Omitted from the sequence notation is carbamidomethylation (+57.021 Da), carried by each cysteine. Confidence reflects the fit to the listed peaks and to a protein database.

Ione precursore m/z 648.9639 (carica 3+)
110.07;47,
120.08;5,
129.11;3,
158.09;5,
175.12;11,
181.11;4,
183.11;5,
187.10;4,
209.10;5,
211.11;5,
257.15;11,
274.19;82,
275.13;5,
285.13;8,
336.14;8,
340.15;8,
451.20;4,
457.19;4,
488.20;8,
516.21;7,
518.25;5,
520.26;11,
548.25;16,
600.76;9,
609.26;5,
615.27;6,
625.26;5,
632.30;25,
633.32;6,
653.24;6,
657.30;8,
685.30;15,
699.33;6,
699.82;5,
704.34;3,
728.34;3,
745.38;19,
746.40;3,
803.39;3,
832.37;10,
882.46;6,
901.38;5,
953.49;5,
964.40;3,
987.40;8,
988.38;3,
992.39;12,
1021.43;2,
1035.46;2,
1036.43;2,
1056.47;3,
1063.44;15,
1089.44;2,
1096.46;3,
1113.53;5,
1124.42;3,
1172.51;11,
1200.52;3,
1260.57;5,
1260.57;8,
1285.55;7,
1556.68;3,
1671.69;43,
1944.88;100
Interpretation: (-17.03)-QVEAHHFCAHLNEDVR (confident)
PTMs: cyclisation to pyroglutamate on the N-terminus
Calculated monoisotopic mass: 1943.8697 Da
Matched intensity: 83%
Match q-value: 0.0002
Observed mass: 1943.870 Da
Residues the ladder does not order: Q1-V2, A4-H5
Peaks accounted for: 110.07: immonium H, 120.08: immonium F, 158.09: y1-NH3, 175.12: y1, 181.11: internal AH-CO, 183.11: a2, 209.10: internal AH, 211.11: b2, 274.19: y2, 275.13: internal HH, 285.13: internal HF, 340.15: b3, 488.20: b8-NH3 2+, 516.21: internal HFCA, 518.25: y4, 520.26: a5, 548.25: b5, 600.76: b10 2+, 615.27: y5-NH3, 632.30: y5, 657.30: b11 2+, 685.30: b6, 699.33: y11 2+, 728.34: y6-NH3, 745.38: y6, 803.39: y13 2+, 832.37: b7, 882.46: y7, 953.49: y8, 992.39: b8, 1063.44: b9, 1113.53: y9, 1172.51: a10, 1200.52: b10, 1260.57: y10, 1556.68: b13, 1671.69: b14, 1944.88: precursor

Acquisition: Recorded for this sample: organism: Hordeum vulgare; strain: Golden Promise; material: embryo; extract: phosphopeptide enrichment (HAMMOC, titania). Digestion of the proteins employed trypsin. Instrument for these spectra: TripleTOF 5600.